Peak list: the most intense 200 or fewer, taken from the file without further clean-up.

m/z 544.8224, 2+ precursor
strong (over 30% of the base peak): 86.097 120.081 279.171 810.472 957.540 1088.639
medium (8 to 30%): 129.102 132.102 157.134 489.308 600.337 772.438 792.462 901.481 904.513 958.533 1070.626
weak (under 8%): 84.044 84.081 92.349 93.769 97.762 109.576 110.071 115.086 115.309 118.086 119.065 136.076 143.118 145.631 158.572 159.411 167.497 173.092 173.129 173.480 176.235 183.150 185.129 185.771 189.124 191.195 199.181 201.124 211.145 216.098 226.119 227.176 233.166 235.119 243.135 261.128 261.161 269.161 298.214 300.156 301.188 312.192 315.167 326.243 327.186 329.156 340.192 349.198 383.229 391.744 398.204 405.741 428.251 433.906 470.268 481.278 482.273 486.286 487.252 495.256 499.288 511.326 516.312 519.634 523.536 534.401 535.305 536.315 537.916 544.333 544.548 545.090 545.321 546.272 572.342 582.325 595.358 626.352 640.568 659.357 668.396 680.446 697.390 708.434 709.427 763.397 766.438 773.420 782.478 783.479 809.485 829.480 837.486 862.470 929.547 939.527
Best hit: ALDKATPLFI (very high)
Mods: none
Chemical formula: C52H85N11O14
Error: +2.3 ppm
Intensity explained: 75%
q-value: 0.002
Source protein: Ankyrin repeat and SOCS box protein 3 (ASB3, Q9Y575)
Taxon: Homo sapiens
Precursor neutral mass: 1087.630 Da
Residues the ladder does not order: A1-L2
Fragment annotation: 132.102 is y1+; 279.171 is y2+; 489.308 is y4+; 904.513 is y8+; 185.129 is b2+; 300.156 is b3+; 428.251 is b4+; 499.288 is b5+; 600.337 is b6+; 697.390 is b7+; 349.198 is b7++; 810.472 is b8+; 405.741 is b8++; 957.540 is b9+; 261.161 is y2-H2O+; 572.342 is y5-H2O+; 481.278 is b5-H2O+; 582.325 is b6-H2O+; 340.192 is b7-H2O++; 792.462 is b8-H2O+; 939.527 is b9-H2O+; 470.268 is b9-H2O++; 157.134 is a2+; 782.478 is a8+; 929.547 is a9+; 1088.639 is precursor+; 173.092 is internal AT; 183.150 is internal PL-CO; 211.145 is internal PL; 301.188 is internal KAT; 312.192 is internal TPL; 315.167 is internal DKA; 383.229 is internal ATPL; 84.081 is immonium K-NH3; 86.097 is immonium L/I; 120.081 is immonium F; 783.479 is a8+ isotope

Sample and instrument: organism=Homo sapiens. Recorded for this sample: run type: fraction series; strain: SK-N-MC expressing HLA-A*02:01; material: cells; health: Ewing sarcoma; treatment: untreated; extract: HLA class I peptides (bb7.2 immunoprecipitation); fraction: 9. Protease digestion: not performed. The measurements were made on Orbitrap Fusion.